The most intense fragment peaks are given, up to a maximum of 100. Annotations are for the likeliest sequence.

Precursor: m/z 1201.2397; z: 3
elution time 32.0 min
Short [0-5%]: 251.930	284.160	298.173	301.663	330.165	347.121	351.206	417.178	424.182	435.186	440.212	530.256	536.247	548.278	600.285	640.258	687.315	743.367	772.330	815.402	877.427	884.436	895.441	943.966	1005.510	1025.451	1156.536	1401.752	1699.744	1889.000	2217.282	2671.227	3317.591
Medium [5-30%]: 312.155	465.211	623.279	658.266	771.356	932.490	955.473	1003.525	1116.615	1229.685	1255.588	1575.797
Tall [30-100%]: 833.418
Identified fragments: 312.155: internal-PDV | 330.165: internal-ITD | 347.121: internal-SSGD | 435.186: b_4-18 | 465.211: y_4 | 536.247: y_5 | 548.278: b_5-18 | 600.285: internal-PLSAC[+57.0215]A | 623.279: y_6 | 815.402: y_8-18 | 833.418: y_8 | 877.427: b_8-18 | 895.441: b_8 | 932.490: y_9 | 943.966: y_19^2+ | 1003.525: y_10 | 1116.615: y_11 | 1156.536: b_10 | 1229.685: y_12 | 1255.588: b_11 | 1401.752: y_14 | 1575.797: y_16
Putative peptide: YSTTITDLM[+15.9949]NVNAM[+15.9949]GAPDVSSGDILAVPLSAC[+57.0215]ASK [90%]
Mods: oxidation on M9, oxidation on M14 and carbamidomethylation on C32 | Calculated mass: 3600.6998 Da | Cleavages seen: 14 of 34 | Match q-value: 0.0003 | Source protein: LysM domain-containing GPI-anchored protein 1 (LYM1, Q93ZH0) | Position in protein: 193-227 | Residues the ladder does not order: Y1-L8, M9-N10, N12-A16, P17-V19, G22-D23, P28-L29, C32-K35

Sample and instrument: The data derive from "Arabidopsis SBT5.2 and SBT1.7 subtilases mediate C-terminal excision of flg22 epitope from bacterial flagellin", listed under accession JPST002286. Sample conditions: organism: Arabidopsis thaliana; strain: Columbia; material: native 2D gel piece of submerged culture medium; genotype: wild type; medium: B5 liquid medium with 1% sucrose; extract: in-gel Lys-C/trypsin digest. The proteins underwent trypsin digestion. MS2 spectra: HCD, acquired on Q Exactive.